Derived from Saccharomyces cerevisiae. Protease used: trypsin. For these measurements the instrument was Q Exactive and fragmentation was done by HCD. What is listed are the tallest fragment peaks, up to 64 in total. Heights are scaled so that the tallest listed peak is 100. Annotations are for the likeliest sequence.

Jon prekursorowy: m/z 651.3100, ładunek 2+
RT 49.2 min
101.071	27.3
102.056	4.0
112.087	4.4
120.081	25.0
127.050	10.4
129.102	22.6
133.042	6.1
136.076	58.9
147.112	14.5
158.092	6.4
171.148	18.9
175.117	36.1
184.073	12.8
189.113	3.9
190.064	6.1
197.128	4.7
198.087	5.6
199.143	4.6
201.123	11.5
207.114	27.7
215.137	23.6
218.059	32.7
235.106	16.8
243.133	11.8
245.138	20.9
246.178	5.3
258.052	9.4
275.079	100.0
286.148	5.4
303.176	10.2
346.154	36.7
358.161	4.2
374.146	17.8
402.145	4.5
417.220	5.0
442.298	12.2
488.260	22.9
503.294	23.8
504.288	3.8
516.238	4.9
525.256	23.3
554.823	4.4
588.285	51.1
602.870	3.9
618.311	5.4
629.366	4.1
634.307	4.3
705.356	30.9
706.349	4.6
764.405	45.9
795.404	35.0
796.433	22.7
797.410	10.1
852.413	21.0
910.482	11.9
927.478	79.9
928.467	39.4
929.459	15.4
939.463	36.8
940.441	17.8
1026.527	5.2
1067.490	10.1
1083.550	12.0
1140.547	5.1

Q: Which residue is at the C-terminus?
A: Arginine, symbol R.

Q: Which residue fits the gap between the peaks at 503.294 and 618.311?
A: Peak-to-peak difference 115.017; matches aspartate (D), residue mass 115.027.

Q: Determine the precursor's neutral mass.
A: The m/z less the proton mass (1.00728), all multiplied by 2, is 1300.605 Da.

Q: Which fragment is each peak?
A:
y1 +R 175.117
y2 +Q 303.176
y4 +SL 503.294
y5 +D 618.311
y6 +S 705.356
y7 +F 852.413
y8 +S 939.463
y9 +Q 1067.490
b2 +YA 235.106
y1-17 158.092
y2-17 286.148
y9-18^2+ 525.256
a2 207.114
Q immonium 101.071
R-17 immonium 112.087
F immonium 120.081
Y immonium 136.076

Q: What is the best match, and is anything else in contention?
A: YAQSFSDSLQR, probability 98%
Likely co-fragmented peptide: C[Carbamidomethyl]GGVYLYANQR, charge 2, m/z 650.81; its peaks: b2 218.059, b3 275.079, b4 374.146, y3 417.220, y8 1026.527, y9 1083.550